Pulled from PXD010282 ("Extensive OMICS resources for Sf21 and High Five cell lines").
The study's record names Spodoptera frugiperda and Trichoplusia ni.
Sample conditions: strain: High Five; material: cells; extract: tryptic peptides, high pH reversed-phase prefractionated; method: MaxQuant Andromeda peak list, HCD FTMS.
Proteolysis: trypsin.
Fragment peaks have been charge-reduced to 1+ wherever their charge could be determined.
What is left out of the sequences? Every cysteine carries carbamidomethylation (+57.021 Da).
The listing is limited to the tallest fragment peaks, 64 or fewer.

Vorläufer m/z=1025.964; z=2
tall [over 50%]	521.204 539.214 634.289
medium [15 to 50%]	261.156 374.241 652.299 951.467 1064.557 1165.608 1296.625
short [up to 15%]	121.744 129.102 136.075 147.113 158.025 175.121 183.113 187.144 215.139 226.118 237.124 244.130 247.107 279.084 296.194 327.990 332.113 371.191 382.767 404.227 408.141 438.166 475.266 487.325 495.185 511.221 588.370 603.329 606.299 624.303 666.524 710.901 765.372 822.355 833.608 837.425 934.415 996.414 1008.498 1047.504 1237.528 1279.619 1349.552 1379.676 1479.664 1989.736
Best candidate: LSDEYM(ox)MTLNSFQATQR
Confidence: high
Calculated mass: 2049.9136 Da
Bonds covered: 9 of 16
From protein: Syntaxin-7 (LOC113505867, A0A7E5WVJ2)
Location: 97-113
Taxon: Trichoplusia ni
Fragment ions: y1 at 175.12, y3 at 404.23, y4 at 475.27, y5 at 603.33, y7 at 837.43, y8 at 951.47, y9 at 1064.56, y10 at 1165.61, y11 at 1296.63, y11-17 at 1279.62, y12-64 at 1379.68, b2-18 at 183.11, internal SDE at 332.11, internal DEY at 408.14, imm. Y at 136.08